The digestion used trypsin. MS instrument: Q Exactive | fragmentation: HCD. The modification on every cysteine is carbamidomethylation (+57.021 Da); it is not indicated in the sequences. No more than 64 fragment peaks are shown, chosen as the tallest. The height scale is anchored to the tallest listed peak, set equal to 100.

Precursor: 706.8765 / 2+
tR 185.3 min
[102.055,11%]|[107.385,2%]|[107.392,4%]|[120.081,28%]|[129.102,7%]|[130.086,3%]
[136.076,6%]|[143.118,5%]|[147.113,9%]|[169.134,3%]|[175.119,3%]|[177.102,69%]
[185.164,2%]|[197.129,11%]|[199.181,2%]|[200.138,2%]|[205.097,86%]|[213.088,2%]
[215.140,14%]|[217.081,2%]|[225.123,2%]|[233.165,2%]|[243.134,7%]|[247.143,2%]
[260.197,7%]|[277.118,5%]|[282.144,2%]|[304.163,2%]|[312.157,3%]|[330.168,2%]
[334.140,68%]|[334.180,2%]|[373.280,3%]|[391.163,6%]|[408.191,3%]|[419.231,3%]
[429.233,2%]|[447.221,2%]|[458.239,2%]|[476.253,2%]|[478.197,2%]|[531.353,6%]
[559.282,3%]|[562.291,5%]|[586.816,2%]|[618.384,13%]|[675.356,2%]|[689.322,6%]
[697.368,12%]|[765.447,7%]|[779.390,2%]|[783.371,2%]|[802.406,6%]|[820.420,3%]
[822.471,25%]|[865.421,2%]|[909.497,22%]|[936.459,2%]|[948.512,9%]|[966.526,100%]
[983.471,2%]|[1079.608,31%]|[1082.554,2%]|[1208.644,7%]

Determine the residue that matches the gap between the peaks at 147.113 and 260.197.
Gap 113.084: leucine or isoleucine (L/I), residue mass 113.084.

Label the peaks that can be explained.
147.113: y1, 260.197: y2, 373.280: y3, 531.353: y5, 618.384: y6, 765.447: y7, 822.471: y8, 909.497: y9, 966.526: y10, 1079.608: y11, 1208.644: y12, 205.097: b2, 334.140: b3, 447.221: b4, 129.102: y1-H2O, 130.086: y1-NH3, 948.512: y10-H2O, 177.102: a2, 419.231: a4, 197.129: int TL-H2O, 215.140: int TL, 225.123: int EI-H2O, 243.134: int EI, 277.118: int FE, 102.055: Imm-E, 120.081: Imm-F

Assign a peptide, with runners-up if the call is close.
GFEIGSGFSGTLLK, 99%

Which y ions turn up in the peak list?
y1, y2, y3, y5, y6, y7, y8, y9, y10, y11 and y12.

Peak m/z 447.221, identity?
Identity of m/z 447.221: b4 - the first 4 residues (GFEI), charge 1+.